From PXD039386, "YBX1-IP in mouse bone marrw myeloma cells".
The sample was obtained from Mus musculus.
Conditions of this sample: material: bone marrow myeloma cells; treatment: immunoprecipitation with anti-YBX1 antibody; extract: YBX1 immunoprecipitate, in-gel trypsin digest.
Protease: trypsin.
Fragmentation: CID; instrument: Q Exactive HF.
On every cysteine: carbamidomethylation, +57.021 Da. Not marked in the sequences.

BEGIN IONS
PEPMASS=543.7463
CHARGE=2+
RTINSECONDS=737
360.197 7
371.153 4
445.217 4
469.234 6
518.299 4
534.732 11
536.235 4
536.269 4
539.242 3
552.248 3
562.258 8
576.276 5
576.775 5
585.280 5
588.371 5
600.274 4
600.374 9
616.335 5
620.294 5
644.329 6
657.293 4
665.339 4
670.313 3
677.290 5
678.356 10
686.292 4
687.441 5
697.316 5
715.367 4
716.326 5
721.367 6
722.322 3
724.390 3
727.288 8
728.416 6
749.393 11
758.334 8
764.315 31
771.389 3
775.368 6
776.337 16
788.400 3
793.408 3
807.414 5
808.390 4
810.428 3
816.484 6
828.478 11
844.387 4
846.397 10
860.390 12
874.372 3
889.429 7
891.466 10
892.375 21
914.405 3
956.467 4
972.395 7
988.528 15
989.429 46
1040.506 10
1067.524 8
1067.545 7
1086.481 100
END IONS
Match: PPQSDSDGQR (prob. 0.99)
Modified residues: none | Molecular formula: C42H67N15O19 | Bond coverage: 6 of 9 | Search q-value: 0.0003 | Protein's organism: Mus musculus | Measured neutral mass: 1085.478 Da | Cleavage: one end was not made by the enzyme | Residues whose order the peaks leave open: S6-D7, G8-R10
Identified fragments: 360.197: y3, 562.258: y5, 677.290: y6, 764.315: y7, 892.375: y8, 989.429: y9, 727.288: b7, 874.372: y8-H2O, 972.395: y9-NH3, 1086.481: precursor